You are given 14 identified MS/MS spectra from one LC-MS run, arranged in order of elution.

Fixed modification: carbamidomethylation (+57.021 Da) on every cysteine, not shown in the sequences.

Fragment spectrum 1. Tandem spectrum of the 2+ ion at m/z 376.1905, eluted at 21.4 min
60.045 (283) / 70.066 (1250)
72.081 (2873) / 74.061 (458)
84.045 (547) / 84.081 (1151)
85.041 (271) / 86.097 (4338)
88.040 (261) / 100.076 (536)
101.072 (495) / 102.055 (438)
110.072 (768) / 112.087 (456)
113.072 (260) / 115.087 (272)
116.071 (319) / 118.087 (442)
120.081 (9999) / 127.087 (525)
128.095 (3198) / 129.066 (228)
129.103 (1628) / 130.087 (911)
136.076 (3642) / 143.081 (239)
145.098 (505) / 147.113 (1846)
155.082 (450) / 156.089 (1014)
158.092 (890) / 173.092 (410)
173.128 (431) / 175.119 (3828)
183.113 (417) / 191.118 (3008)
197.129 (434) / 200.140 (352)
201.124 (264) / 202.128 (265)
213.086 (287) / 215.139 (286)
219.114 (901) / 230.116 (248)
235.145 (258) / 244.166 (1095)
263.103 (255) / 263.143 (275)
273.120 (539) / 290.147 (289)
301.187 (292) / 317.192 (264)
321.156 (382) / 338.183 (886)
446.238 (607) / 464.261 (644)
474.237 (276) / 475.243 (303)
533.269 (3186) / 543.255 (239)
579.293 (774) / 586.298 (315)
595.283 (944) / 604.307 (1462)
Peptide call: FASGVDR
Estimated confidence: 0.98
Fragment matches:
120.081 → imm. F
175.119 → y1
533.269 → y5
191.118 → a2
72.081 → imm. V
604.307 → y6
219.114 → b2
158.092 → y1-NH3
446.238 → y4
273.120 → y2-NH3
112.087 → imm. R-NH3
586.298 → y6-H2O
290.147 → y2
60.045 → imm. S
88.040 → imm. D

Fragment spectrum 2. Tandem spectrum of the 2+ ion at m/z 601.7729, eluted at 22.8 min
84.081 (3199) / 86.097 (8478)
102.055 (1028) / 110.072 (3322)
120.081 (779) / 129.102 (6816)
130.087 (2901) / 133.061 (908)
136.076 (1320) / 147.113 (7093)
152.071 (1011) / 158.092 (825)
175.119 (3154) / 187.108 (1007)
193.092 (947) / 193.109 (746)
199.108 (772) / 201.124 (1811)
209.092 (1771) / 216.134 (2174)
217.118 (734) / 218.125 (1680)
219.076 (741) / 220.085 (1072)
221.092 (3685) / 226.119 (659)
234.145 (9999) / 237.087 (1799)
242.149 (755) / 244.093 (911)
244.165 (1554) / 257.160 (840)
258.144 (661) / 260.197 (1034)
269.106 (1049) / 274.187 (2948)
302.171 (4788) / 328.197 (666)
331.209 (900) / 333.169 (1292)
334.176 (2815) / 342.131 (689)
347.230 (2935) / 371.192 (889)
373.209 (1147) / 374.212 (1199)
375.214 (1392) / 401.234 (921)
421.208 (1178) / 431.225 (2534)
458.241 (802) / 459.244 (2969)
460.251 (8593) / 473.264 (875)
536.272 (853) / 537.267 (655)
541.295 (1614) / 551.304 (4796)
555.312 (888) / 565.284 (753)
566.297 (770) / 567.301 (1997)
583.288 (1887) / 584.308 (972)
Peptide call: HMAESEEELK
Estimated confidence: 0.90
Fragment matches:
86.097 → imm. L/I
147.113 → y1
129.102 → y1-H2O
110.072 → imm. H
84.081 → imm. K-NH3
130.087 → y1-NH3
269.106 → b2
260.197 → y2
102.055 → imm. E

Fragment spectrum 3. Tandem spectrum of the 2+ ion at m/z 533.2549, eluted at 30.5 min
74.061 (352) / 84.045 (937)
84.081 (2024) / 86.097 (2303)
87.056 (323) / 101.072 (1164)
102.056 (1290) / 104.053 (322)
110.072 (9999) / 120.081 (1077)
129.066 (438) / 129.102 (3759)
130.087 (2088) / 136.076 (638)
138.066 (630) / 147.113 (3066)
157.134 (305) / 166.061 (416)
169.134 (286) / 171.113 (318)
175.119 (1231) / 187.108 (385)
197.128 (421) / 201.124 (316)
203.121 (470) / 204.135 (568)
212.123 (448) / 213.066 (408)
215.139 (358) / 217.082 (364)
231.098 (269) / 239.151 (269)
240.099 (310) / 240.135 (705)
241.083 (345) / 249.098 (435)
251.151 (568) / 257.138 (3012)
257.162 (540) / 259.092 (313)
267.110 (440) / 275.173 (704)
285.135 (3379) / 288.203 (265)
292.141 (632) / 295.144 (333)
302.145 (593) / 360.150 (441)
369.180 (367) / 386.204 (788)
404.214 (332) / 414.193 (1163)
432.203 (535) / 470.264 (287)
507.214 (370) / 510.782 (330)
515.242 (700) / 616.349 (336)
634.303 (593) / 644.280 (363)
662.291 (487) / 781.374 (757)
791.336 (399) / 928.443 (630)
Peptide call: HFFTEEQK
Estimated confidence: 0.99
Fragment matches:
110.072 → imm. H
129.102 → y1-H2O
285.135 → b2
147.113 → y1
257.138 → a2
130.087 → y1-NH3
84.081 → imm. K-NH3
102.056 → imm. E
101.072 → imm. Q
414.193 → b3-H2O
120.081 → imm. F
84.045 → imm. E-H2O
386.204 → y3-H2O
781.374 → y6
275.173 → y2
515.242 → b4-H2O
928.443 → y7
634.303 → y5
257.162 → y2-H2O
432.203 → b3
662.291 → b5
791.336 → b6
644.280 → b5-H2O
74.061 → imm. T
241.083 → int. EE-H2O
295.144 → int. FF
404.214 → y3
259.092 → int. EE
231.098 → int. TE

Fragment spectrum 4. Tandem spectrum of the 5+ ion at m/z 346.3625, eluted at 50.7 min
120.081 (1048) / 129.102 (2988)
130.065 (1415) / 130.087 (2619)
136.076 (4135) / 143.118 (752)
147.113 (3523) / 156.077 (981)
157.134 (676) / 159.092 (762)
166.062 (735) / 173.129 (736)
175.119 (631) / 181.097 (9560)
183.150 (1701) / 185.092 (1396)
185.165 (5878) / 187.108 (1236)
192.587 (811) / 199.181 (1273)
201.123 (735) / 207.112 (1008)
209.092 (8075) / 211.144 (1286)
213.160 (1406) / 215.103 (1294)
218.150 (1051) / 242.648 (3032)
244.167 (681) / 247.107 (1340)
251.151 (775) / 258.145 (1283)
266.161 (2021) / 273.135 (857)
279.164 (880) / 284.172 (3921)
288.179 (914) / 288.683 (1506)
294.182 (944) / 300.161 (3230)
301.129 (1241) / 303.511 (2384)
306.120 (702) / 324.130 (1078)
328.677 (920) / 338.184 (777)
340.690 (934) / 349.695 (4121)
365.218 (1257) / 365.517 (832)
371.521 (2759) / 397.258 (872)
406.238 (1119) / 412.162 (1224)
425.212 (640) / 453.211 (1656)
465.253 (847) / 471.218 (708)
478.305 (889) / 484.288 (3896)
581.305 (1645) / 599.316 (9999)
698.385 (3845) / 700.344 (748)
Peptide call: EYHADIREWDHEK
Estimated confidence: 0.90
Fragment matches:
136.076 → imm. Y
147.113 → y1
129.102 → y1-H2O
371.521 → y8+++
130.087 → y1-NH3
258.145 → y2-H2O
412.162 → b3-H2O
207.112 → y3++
159.092 → imm. W
Likely interfering peptide: EPIVDSLHK, charge 3, m/z 346.53; its peaks: y2 284.172, y3 397.258, y4 484.288, y5 599.316, y6 698.385

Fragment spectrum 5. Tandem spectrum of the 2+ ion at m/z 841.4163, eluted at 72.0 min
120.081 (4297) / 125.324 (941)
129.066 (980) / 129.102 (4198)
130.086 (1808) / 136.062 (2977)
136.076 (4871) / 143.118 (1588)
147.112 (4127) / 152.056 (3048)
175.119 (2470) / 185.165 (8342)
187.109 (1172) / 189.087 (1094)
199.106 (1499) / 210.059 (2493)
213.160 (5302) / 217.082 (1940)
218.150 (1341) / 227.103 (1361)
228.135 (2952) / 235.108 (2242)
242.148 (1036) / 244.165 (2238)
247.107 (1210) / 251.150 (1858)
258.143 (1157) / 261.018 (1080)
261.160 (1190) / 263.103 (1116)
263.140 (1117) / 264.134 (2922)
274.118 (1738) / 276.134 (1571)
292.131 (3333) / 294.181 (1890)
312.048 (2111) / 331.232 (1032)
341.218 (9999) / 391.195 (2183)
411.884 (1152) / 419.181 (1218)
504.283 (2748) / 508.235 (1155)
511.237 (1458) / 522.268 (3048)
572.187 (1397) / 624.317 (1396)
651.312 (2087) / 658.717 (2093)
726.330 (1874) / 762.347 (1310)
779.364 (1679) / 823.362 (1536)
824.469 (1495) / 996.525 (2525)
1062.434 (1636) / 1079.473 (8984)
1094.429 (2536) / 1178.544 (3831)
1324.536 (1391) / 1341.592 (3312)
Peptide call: LVQYVGNEQENNFK
Estimated confidence: 0.99
Fragment matches:
341.218 → b3
1079.473 → y9
185.165 → a2
213.160 → b2
136.076 → imm. Y
120.081 → imm. F
129.102 → y1-H2O
147.112 → y1
1178.544 → y10
292.131 → int. QY
1341.592 → y11
522.268 → y4
228.135 → int. VQ
264.134 → int. QY-CO
504.283 → b4
391.195 → y3-NH3
651.312 → y5
294.181 → y2
726.330 → y12-H2O++
130.086 → y1-NH3
779.364 → y6
1062.434 → y9-NH3
762.347 → y6-NH3
263.140 → int. YV

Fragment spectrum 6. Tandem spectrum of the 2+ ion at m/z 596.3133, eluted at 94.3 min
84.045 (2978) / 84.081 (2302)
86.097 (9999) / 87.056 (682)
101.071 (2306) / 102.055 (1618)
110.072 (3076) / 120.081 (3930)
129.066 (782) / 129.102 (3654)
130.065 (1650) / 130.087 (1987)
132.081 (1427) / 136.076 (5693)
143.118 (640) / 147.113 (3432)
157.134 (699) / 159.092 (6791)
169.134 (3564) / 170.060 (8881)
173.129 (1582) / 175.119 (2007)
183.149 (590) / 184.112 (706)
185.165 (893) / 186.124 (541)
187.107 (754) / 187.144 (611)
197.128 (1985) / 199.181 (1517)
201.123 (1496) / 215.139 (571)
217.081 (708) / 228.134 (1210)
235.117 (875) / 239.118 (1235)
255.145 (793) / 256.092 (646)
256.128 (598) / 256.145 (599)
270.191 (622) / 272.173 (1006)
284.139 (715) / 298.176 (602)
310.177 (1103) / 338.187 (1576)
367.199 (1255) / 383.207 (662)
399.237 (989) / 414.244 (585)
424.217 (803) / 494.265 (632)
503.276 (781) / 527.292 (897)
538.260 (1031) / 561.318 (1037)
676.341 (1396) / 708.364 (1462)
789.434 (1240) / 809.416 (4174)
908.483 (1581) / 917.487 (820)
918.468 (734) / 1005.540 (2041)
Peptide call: WPVTGLNNYK
Estimated confidence: 0.99
Fragment matches:
86.097 → imm. L/I
159.092 → imm. W
136.076 → imm. Y
809.416 → y7
129.102 → y1-H2O
147.113 → y1
84.081 → imm. K-NH3
1005.540 → y9
130.087 → y1-NH3
908.483 → y8
708.364 → y6
310.177 → y2
538.260 → y4
424.217 → y3
503.276 → y9++
284.139 → b2
87.056 → imm. N
383.207 → b3
494.265 → y9-H2O++
298.176 → int. PVT
256.145 → a2

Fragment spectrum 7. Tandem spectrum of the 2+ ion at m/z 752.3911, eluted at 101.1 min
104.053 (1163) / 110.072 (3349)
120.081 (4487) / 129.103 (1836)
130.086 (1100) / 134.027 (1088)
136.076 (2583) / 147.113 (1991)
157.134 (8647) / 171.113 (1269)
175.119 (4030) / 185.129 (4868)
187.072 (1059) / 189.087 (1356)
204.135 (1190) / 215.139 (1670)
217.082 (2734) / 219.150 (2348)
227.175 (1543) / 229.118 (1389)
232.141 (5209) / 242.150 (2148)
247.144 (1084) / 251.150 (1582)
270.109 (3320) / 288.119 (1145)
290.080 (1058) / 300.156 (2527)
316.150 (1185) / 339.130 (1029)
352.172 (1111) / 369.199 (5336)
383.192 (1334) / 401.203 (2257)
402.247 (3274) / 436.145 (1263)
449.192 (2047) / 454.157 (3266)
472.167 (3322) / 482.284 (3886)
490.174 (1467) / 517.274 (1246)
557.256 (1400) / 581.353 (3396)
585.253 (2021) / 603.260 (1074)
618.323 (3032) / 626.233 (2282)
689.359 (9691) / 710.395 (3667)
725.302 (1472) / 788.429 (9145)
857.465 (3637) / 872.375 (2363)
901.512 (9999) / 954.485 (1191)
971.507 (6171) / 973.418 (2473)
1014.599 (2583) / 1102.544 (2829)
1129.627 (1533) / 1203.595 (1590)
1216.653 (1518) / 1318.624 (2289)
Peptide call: EGTSDILVATDVAGR
Estimated confidence: 0.99
Fragment matches:
901.512 → y9
689.359 → y7
788.429 → y8
232.141 → y2
175.119 → y1
472.167 → b5-H2O
270.109 → b3-H2O
402.247 → y4
618.323 → y6
1014.599 → y10
585.253 → b6-H2O
1129.627 → y11
1216.653 → y12
517.274 → y5
316.150 → int. SDI
288.119 → b3
603.260 → b6
187.072 → b2

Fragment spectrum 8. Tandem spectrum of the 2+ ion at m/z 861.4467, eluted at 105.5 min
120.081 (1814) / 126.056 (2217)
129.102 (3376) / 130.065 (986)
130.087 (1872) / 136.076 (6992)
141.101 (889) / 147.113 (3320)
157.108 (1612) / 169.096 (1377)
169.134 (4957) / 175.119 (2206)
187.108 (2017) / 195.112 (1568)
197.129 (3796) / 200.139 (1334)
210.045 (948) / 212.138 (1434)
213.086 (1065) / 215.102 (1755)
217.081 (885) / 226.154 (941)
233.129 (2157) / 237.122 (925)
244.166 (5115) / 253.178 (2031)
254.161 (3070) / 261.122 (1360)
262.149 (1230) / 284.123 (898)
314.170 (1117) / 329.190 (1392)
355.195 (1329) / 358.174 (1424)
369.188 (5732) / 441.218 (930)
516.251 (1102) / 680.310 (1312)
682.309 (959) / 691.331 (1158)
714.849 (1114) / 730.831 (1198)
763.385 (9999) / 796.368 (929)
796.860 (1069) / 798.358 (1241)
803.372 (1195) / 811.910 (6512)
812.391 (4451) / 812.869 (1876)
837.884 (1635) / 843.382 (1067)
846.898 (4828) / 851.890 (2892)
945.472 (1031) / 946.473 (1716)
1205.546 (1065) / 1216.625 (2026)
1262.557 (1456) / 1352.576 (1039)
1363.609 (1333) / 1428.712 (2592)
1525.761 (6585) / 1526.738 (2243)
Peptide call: VPPPDLNNAISNVESR
Estimated confidence: 0.90
Fragment matches:
763.385 → y14++
1525.761 → y14
811.910 → y15++
169.134 → a2
197.129 → b2
1428.712 → y13
175.119 → y1
1216.625 → y11
157.108 → y1-H2O
262.149 → y2
691.331 → y6

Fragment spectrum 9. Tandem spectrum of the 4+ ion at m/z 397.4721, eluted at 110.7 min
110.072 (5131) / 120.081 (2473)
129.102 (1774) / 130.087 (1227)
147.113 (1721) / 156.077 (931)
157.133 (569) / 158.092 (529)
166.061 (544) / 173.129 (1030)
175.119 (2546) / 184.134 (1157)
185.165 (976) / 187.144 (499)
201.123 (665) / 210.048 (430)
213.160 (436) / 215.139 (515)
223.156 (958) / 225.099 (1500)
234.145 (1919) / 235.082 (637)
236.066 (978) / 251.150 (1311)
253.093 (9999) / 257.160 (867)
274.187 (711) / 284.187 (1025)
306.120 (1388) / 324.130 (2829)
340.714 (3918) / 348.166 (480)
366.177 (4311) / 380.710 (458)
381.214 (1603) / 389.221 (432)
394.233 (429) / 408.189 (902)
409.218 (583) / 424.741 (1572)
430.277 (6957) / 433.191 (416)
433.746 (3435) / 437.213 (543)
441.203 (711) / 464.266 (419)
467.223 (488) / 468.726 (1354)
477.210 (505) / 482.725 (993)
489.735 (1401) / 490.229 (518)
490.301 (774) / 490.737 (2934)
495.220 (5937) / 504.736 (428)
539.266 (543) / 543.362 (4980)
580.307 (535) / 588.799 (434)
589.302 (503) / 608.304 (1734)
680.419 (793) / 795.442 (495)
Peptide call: DHIELLADHLGVVR
Estimated confidence: 0.99
Fragment matches:
253.093 → b2
430.277 → y4
495.220 → b4
110.072 → imm. H
543.362 → y5
366.177 → b3
340.714 → y6++
433.746 → y8++
324.130 → int. ADH
175.119 → y1
608.304 → b5
424.741 → y8-H2O++
225.099 → a2
251.150 → int. HI
223.156 → int. HI-CO
257.160 → y2-NH3
680.419 → y6
274.187 → y2
235.082 → b2-H2O
437.213 → int. LADH
580.307 → a5
158.092 → y1-NH3
477.210 → b4-H2O
795.442 → y7
467.223 → a4
348.166 → b3-H2O
389.221 → y7-H2O++

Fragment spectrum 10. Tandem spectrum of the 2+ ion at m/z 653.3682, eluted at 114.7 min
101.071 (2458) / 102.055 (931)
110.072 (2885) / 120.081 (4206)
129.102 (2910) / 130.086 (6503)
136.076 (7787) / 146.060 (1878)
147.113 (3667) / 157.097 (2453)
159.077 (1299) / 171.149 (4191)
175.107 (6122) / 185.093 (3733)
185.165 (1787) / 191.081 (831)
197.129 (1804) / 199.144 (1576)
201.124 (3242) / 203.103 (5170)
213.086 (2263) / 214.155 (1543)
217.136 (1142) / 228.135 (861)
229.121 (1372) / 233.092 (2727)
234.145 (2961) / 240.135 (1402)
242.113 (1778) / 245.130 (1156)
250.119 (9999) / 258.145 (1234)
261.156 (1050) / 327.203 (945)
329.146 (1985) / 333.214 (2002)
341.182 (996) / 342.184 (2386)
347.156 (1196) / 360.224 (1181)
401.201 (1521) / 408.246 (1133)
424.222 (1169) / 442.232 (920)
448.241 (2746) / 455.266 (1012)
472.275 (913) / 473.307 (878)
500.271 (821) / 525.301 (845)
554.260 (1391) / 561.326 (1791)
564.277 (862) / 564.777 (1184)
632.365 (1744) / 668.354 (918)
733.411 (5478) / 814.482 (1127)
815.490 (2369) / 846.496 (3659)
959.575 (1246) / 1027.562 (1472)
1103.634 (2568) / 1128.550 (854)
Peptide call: TTGSLLTAIDVSK
Estimated confidence: 0.99
Fragment matches:
130.086 → y1-NH3
175.107 → a2
733.411 → y7
203.103 → b2
185.093 → b2-H2O
147.113 → y1
846.496 → y8
234.145 → y2
129.102 → y1-H2O
448.241 → y4
1103.634 → y11
333.214 → y3
329.146 → b4-H2O
561.326 → y5
242.113 → b3-H2O
632.365 → y6
401.201 → int. TAID
240.135 → int. GSL-H2O
959.575 → y9
258.145 → int. GSL
347.156 → b4
442.232 → b5-H2O

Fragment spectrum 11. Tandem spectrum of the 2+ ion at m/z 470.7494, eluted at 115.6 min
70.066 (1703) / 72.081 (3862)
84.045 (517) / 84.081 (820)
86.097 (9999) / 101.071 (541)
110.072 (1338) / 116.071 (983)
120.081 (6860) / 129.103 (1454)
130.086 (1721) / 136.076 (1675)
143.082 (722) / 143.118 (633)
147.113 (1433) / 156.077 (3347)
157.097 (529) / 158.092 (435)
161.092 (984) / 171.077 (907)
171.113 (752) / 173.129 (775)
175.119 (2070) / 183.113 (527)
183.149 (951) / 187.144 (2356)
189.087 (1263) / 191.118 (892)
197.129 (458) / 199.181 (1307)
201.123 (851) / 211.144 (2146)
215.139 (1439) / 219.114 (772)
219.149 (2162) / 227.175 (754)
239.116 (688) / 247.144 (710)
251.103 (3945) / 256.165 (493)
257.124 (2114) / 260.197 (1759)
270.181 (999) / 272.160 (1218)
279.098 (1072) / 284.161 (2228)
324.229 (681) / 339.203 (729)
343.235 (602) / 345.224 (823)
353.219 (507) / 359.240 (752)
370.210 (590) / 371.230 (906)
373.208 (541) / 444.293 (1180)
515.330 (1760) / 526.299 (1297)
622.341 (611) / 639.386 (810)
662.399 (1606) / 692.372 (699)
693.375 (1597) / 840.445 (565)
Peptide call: DYFAVLGR
Estimated confidence: 0.99
Fragment matches:
86.097 → imm. L/I
120.081 → imm. F
251.103 → a2
72.081 → imm. V
175.119 → y1
515.330 → y5
136.076 → imm. Y
662.399 → y6
444.293 → y4
279.098 → b2
270.181 → int. VLG
345.224 → y3
158.092 → y1-NH3

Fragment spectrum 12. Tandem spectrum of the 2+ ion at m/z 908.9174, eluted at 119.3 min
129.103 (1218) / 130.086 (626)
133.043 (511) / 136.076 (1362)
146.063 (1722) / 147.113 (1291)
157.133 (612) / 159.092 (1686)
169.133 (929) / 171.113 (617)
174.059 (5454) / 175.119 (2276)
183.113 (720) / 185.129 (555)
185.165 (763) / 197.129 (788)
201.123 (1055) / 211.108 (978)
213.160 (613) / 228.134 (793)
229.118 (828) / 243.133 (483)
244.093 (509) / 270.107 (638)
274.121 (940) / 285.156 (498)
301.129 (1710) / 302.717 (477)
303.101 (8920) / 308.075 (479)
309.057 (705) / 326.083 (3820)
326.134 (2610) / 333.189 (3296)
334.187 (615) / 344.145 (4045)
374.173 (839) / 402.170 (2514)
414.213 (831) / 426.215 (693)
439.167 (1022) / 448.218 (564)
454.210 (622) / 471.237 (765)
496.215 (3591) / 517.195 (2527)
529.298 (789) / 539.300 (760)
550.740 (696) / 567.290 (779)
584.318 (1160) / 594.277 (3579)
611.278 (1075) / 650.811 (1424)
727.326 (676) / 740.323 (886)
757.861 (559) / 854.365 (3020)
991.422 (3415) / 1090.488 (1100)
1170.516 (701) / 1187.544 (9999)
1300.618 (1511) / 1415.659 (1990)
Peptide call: (ac)-MEVDLPVHNEYDASR
Estimated confidence: 0.99
Fragment matches:
1187.544 → y10
303.101 → b2
174.059 → b1
344.145 → int. EVD
496.215 → y8++
594.277 → y10++
991.422 → y8
333.189 → y3
854.365 → y7
326.134 → int. EVD-H2O
517.195 → b4
402.170 → b3
175.119 → y1
1415.659 → y12
146.063 → a1
1300.618 → y11
650.811 → y11++
136.076 → imm. Y
1090.488 → y9
611.278 → y5
201.123 → int. EV-CO
211.108 → int. EV-H2O
169.133 → int. PV-CO
740.323 → y6
374.173 → a3
229.118 → int. EV
197.129 → int. PV
1170.516 → y10-NH3
727.326 → b6
334.187 → int. PVH
448.218 → y4
757.861 → y13++
244.093 → int. NE

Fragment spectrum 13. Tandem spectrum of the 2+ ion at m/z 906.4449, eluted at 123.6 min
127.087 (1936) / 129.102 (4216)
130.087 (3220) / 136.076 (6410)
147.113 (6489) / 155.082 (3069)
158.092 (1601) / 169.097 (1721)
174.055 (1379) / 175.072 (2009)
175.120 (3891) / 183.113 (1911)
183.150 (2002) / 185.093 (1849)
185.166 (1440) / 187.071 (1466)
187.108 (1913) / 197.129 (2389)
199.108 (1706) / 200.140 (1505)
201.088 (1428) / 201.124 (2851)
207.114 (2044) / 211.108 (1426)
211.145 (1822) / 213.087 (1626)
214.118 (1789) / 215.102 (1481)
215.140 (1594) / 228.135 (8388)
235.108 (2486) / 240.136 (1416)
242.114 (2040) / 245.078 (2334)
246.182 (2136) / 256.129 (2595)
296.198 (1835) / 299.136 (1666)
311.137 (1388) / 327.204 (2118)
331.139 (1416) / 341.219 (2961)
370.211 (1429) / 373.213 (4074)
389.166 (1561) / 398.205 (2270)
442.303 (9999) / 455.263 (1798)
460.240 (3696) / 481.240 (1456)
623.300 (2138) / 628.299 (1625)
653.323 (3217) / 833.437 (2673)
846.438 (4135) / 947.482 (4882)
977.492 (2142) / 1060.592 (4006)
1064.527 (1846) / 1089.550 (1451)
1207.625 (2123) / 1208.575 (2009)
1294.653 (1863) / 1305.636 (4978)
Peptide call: SSVDESFITGESMPVVK
Estimated confidence: 0.99
Fragment matches:
442.303 → y4
147.113 → y1
947.482 → y9
129.102 → y1-H2O
846.438 → y8
1060.592 → y10
130.087 → y1-NH3
256.129 → b3-H2O
246.182 → y2
1207.625 → y11
175.072 → b2
1294.653 → y12
296.198 → int. PVV
389.166 → b4

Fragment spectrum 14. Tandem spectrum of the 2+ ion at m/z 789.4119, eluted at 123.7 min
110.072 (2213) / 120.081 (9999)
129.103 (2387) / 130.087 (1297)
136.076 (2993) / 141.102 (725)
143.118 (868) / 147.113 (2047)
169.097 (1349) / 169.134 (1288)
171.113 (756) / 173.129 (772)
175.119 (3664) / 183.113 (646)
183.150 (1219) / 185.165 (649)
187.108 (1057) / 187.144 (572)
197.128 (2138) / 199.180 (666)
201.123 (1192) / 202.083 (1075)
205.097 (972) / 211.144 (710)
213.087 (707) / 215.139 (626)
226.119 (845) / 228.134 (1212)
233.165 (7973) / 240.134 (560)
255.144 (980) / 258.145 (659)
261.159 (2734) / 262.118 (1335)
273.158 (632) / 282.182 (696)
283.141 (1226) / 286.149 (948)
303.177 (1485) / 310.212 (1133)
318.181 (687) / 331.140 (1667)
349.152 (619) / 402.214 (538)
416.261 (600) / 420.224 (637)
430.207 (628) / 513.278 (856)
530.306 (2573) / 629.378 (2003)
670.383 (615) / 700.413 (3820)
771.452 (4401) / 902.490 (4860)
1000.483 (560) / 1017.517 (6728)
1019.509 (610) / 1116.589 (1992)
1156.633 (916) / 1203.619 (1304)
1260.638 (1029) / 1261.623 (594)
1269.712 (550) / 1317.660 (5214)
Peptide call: LFGGSVDMAAVNIQR
Estimated confidence: 0.99
Fragment matches:
120.081 → imm. F
233.165 → a2
1017.517 → y9
1317.660 → y13
902.490 → y8
771.452 → y7
700.413 → y6
175.119 → y1
261.159 → b2
530.306 → y4
629.378 → y5
1116.589 → y10
303.177 → y2
169.097 → int. SV-H2O
262.118 → int. FGG
1203.619 → y11
228.134 → int. NI
202.083 → int. GGS
187.108 → int. SV
1260.638 → y12
205.097 → int. FG
286.149 → y2-NH3
143.118 → int. AV-CO
513.278 → y4-NH3
171.113 → int. AV
318.181 → b3
349.152 → int. FGGS
416.261 → y3
1000.483 → y9-NH3

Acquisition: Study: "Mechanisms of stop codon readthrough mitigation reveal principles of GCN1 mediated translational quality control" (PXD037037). The study's record names Caenorhabditis elegans and Homo sapiens. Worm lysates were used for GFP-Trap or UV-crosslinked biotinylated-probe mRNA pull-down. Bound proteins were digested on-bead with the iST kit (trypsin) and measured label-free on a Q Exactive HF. The digestion used trypsin. Mass spectrometer Q Exactive HF, fragmentation HCD.